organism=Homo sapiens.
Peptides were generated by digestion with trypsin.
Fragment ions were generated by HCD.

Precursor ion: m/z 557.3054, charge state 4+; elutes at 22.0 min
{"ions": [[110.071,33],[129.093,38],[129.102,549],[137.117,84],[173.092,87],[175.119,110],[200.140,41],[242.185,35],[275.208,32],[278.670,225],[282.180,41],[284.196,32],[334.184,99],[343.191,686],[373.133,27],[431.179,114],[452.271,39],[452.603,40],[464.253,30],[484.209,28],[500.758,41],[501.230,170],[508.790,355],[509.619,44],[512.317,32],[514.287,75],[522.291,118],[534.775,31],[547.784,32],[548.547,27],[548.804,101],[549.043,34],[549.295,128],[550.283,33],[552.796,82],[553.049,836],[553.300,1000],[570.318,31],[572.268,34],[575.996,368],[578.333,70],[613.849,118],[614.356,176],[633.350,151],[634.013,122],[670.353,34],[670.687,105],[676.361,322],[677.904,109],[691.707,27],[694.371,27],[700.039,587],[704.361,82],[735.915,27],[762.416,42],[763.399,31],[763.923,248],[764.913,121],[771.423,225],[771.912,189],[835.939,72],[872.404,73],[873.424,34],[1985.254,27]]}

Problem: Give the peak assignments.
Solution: 175.119 (y1), 278.670 (y4^2+), 343.191 (y5^2+), 514.287 (y8^2+), 578.333 (y9^2+), 613.849 (y10^2+), 677.904 (y11^2+), 452.271 (y11^3+), 763.923 (y13^2+), 509.619 (y13^3+), 575.996 (y15^3+), 633.350 (y17^3+), 676.361 (y18^3+), 700.039 (y19^3+), 200.140 (b2), 501.230 (b5), 572.268 (b6), 872.404 (b9), 500.758 (b10^2+), 771.423 (b15^2+), 835.939 (b16^2+), 334.184 (y5-H2O^2+), 484.209 (b5-NH3), 762.416 (b15-H2O^2+), 552.796 (parent-H2O^4+), 553.049 (parent-NH3^4+), 373.133 (int(AEGD)), 452.603 (y11^3+ isotope), 553.300 (parent-NH3^4+ isotope), 614.356 (y10^2+ isotope)

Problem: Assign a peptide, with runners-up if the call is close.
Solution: KAEGDAKGDKAKVKDEPQRR
Estimated confidence: 99%

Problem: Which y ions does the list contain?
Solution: y1, y4, y5, y8, y9, y10, y11, y13, y15, y17, y18 and y19.